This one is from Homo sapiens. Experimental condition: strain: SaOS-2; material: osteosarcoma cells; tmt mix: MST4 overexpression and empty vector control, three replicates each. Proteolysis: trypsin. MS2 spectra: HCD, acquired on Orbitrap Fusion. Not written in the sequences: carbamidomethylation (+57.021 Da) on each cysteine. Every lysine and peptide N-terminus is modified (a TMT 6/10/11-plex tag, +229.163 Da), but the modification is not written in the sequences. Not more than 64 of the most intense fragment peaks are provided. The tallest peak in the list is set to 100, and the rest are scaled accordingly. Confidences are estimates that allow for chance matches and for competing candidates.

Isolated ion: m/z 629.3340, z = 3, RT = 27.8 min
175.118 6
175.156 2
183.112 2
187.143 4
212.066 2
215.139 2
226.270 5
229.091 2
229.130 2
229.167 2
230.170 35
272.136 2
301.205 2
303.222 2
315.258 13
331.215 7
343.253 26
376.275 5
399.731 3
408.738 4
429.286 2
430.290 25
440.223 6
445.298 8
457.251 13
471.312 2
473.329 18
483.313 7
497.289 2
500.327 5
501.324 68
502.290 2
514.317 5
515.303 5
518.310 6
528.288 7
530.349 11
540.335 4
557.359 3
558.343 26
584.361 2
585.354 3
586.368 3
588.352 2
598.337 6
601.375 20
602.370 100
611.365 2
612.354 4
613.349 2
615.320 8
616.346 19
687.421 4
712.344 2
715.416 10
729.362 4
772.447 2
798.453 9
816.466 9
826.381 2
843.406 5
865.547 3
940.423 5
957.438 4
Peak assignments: y1 175.118 | y4 2+ 229.130 | cleaved tag 230.170 | y2-NH3 272.136 | a1 303.222 | b1 331.215 | y4-NH3 440.223 | y4 457.251 | b3-H2O 497.289 | b3 515.303 | y5 528.288 | a4 588.352 | b4-H2O 598.337 | y6 615.320 | b4 616.346 | a5 687.421 | y7-NH3 712.344 | b5 715.416 | y7 729.362 | b6-H2O 798.453 | b6 816.466 | y8-NH3 826.381 | y8 843.406 | y9-NH3 940.423 | y9 957.438
Plausible peptides:
1) TPSTVTLNNNSAPANR [99%]
Modifications: only the fixed ones | Formula: C75[13C]4H133N24[15N]O28 | Monoisotopic mass: 1884.9856 Da | Precursor mass error: -2.9 ppm | Backbone bonds with an ion: 12 of 15 | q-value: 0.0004 | From protein: Kinase D-interacting substrate of 220 kDa (KIDINS220, Q9ULH0) | Species: Homo sapiens | Stretches of unproven order: P2-S3, P13-N15